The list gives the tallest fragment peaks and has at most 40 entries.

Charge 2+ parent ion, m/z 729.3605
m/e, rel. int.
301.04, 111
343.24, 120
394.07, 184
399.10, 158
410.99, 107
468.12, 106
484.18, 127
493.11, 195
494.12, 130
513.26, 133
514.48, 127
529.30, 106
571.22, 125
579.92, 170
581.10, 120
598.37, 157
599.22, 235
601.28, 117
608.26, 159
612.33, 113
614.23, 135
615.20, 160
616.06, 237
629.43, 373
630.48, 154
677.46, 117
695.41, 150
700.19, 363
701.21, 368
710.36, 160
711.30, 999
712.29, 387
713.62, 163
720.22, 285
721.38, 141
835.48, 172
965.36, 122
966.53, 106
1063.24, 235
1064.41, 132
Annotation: 394.07 is y3 +C[Carbamidomethyl]SK; 493.11 is y4 +V; 608.26 is y5 +D; 835.48 is y7 +NL; 1063.24 is y9 +DL; 629.43 is y11 2+ +GH; 965.36 is b9
Putative peptide: TVGHDLNLDVC[Carbamidomethyl]SK (0.99)
PTMs: carbamidomethylation on C11; Calculated monoisotopic mass: 1456.6980 Da; Mass error: +5.8 ppm; Matched intensity: 19%; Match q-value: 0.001; Protein match: Large ribosomal subunit protein bL31 (rpmE, P0A7N0); Species: Escherichia coli; Measured neutral mass: 1456.706 Da; Termini: one end was not made by the enzyme; Stretches of unproven order: T1-V2, G3-H4, D5-L6, N7-L8, C11-K13

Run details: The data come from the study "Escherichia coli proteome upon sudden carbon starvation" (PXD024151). The sample material stems from Escherichia coli. Conditions of this sample: material: cells. Digested with trypsin. MS/MS on LTQ Orbitrap Elite, fragmentation by CID. Low-resolution MS/MS; allow 0.5 m/z on fragment masses.